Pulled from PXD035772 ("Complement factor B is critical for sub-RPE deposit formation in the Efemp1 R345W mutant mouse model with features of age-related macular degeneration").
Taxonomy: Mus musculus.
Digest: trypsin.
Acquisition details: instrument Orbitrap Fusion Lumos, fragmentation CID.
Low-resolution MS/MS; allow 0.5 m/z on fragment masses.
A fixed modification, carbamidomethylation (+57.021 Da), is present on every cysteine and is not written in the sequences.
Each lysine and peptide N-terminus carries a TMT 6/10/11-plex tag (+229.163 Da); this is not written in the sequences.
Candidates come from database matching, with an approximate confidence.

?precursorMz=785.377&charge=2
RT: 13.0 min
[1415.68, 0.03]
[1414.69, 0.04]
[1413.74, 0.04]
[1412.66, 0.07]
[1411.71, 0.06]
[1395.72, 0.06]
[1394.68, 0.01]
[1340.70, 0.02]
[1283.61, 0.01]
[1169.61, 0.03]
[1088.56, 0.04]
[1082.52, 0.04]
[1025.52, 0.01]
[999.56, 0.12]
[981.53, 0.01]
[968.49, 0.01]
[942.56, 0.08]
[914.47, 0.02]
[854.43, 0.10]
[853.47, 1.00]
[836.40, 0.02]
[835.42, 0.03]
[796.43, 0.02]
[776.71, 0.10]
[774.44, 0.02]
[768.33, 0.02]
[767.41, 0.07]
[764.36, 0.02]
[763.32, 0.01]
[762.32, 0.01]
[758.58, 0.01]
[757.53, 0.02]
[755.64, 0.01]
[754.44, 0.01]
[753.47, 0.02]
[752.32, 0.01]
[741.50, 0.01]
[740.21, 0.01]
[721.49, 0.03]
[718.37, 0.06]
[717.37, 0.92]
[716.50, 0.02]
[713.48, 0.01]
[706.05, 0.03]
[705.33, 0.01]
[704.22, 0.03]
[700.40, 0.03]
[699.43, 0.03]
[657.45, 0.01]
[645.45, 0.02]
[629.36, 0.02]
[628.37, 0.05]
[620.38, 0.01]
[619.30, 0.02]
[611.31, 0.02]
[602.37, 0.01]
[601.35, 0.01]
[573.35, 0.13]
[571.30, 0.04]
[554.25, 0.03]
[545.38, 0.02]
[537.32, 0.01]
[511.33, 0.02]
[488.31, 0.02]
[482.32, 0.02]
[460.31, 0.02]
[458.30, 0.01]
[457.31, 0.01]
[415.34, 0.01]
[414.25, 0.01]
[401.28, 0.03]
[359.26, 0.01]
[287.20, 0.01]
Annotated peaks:
401.28: b2
554.25: y5-NH3
571.30: y5
611.31: y6-NH3
628.37: y6
629.36: y6 13C
700.40: b6-NH3
717.37: b6
718.37: b6 13C
774.44: b7
776.71: precursor-H2O(2+)
796.43: y8
835.42: y9-H2O
853.47: y9
914.47: a9
942.56: b9
999.56: b10
1082.52: y12
1169.61: y13
1395.72: b14
Matches:
- GNSGGDGPAGPP(+15.99)GER (60%)
- GNSGGDGPAGP(+15.99)PGER (10%)